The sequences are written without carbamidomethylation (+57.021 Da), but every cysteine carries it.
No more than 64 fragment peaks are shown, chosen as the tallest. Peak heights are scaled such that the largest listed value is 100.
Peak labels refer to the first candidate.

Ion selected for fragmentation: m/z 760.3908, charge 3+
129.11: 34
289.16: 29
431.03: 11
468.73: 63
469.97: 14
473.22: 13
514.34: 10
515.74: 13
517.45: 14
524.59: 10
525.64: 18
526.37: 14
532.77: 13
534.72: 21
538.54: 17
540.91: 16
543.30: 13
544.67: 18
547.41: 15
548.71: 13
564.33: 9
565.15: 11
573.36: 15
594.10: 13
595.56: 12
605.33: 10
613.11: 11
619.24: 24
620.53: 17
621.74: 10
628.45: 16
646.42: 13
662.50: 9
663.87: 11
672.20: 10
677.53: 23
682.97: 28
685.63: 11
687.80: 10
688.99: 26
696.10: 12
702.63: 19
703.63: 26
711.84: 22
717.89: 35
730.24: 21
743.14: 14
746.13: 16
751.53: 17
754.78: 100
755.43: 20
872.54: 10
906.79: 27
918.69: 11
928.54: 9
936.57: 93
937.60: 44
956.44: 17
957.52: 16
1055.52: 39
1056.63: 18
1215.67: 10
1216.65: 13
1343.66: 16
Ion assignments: no assignments
Peptide candidates: not identified
Measured neutral mass: 2278.151 Da

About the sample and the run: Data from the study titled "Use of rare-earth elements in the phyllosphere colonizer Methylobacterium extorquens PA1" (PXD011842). The sample was prepared from Methylorubrum extorquens PA1. Recorded for this sample: strain: PA1; material: bacterial cells. Digestion was done with trypsin. The instrument was Orbitrap Fusion, and the fragmentation method was HCD. The fragment scans are low resolution (about ±0.5 m/z).